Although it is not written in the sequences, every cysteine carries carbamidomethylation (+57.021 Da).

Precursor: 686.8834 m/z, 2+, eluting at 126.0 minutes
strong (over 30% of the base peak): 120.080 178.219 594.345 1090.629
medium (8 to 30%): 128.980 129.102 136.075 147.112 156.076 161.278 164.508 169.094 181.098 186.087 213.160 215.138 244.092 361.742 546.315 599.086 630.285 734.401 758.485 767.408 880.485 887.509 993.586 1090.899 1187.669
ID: ANPPLLFVSWTK
Est. probability: 0.99
PTMs: none
Molecular formula: C67H101N15O16
Calculated mass: 1371.7551 Da
Protein: Protein turtle homolog A (IGSF9, Q9P2J2)
Position in protein: 348-359
Stretches of unproven order: A1-N2, F7-T11
Peak assignments: 120.080 -> imm(F); 129.102 -> y1-18; 147.112 -> y1; 186.087 -> b2; 594.345 -> y10^2+; 767.408 -> y6; 880.485 -> y7; 993.586 -> y8; 1090.629 -> y9; 1187.669 -> y10

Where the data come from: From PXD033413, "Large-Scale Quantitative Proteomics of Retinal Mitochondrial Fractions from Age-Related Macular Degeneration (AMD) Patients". This sample is of Homo sapiens origin. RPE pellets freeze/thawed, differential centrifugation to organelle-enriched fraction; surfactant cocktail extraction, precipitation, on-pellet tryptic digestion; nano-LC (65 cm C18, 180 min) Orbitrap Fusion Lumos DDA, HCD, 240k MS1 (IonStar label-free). Conditions of this sample: material: retinal pigment epithelium, organelle-enriched fraction; clinical group: early AMD (Minnesota Grading System stage 2). Proteins were cut into peptides with trypsin. The mass spectrometer used for acquisition was Orbitrap Fusion Lumos.